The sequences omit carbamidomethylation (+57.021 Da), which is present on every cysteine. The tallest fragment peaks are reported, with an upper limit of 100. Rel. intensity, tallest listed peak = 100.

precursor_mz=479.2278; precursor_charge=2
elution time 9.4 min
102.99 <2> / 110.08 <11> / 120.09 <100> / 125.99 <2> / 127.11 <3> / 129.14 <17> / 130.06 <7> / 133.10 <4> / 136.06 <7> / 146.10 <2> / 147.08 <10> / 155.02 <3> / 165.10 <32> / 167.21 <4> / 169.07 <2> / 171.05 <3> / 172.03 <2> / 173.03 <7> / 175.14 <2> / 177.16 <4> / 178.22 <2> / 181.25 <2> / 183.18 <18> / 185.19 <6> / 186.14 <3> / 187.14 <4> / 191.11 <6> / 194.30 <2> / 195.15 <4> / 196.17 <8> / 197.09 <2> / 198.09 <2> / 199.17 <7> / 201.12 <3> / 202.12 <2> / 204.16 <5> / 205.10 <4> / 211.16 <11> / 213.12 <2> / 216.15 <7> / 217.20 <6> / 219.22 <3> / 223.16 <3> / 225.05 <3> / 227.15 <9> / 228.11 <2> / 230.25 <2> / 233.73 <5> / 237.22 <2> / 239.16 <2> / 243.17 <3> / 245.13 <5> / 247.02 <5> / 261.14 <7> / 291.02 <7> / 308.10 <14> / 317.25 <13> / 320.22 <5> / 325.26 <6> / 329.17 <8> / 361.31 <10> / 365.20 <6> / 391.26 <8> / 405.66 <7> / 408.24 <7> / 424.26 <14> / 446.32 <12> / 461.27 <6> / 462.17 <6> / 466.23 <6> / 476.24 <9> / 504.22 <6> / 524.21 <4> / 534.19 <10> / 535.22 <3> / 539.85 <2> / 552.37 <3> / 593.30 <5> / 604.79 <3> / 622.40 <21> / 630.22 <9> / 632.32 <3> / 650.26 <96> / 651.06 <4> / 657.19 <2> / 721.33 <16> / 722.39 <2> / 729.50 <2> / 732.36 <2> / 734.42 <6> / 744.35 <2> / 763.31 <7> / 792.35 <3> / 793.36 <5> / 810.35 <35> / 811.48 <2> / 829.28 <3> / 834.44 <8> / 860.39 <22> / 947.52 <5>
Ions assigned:
y1 147.08
y3 317.25
y4 446.32
y5 593.30
y6 650.26
y7 810.35
b2 308.10
b3 365.20
y1-H2O 129.14
y2-NH3 243.17
y6-H2O 632.32
y7-H2O 792.35
y7 M+1 811.48
Matches:
- FCGFEGLK, probability 95%
Calculated monoisotopic mass: 956.4426 Da; Error: -1.6 ppm; Intensity explained: 27%; Backbone bonds with an ion: 6 of 7

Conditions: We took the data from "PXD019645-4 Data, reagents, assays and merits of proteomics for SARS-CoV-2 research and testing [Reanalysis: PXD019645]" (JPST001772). Proteolytic enzyme: trypsin. MS instrument: Orbitrap Fusion Lumos. MS2 resolution: low (0.5 m/z tolerance).